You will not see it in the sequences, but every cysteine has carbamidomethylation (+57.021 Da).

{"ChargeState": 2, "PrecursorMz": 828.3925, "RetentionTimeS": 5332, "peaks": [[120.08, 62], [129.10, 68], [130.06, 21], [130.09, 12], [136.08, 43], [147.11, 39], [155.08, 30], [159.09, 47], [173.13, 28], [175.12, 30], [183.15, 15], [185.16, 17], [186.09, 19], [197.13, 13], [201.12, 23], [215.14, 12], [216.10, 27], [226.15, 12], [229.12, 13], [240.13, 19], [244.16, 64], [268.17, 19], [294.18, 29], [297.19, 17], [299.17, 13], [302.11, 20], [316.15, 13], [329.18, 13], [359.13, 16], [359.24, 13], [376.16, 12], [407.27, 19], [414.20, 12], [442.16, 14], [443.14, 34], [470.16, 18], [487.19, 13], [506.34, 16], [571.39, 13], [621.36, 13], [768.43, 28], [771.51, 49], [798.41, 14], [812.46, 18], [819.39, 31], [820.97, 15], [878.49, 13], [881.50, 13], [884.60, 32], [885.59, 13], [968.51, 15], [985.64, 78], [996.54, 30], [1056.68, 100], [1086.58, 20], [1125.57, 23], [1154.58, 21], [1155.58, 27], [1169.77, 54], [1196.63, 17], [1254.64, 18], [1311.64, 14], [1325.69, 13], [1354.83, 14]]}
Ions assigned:
| m/z | ion |
|---|---|
| 147.11 | y1 +K |
| 294.18 | y2 +F |
| 407.27 | y3 +L |
| 506.34 | y4 +V |
| 621.36 | y5 +D |
| 768.43 | y6 +F |
| 881.50 | y7 +I |
| 996.54 | y8 +D |
| 1125.57 | y9 +E |
| 1196.63 | y10 +A |
| 1311.64 | y11 +D |
| 216.10 | b2 +QS |
| 129.10 | y1-H2O |
| 130.09 | y1-NH3 |
| 442.16 | b4-H2O |
| 443.14 | b4-NH3 |
| 819.39 | precursor-H2O++ |
| 120.08 | Imm-F |
Leading candidate: QSEDAEDIFDVLFK
Est. probability: 0.99
PTMs: none
Calculated monoisotopic mass: 1654.7726 Da
Precursor error: -1.3 ppm
Cleavages seen: 12 of 13
From protein: CHK kinase-like domain-containing protein (100116817, A0A7M7G328)
Precursor neutral mass: 1654.770 Da
Likely also present: WDGQLATLSILVLAR/2 at m/z 828.48, with y1 175.12, b2 302.11, b3 359.13, y3 359.24, b4 487.19, y5 571.39, y7 771.51, y9 985.64, y10 1056.68, y11 1169.77, y13 1354.83

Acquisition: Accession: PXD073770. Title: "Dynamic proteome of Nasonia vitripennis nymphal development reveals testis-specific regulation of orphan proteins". This sample is of Nasonia vitripennis origin. enzyme=trypsin. Source instrument: Q Exactive HF.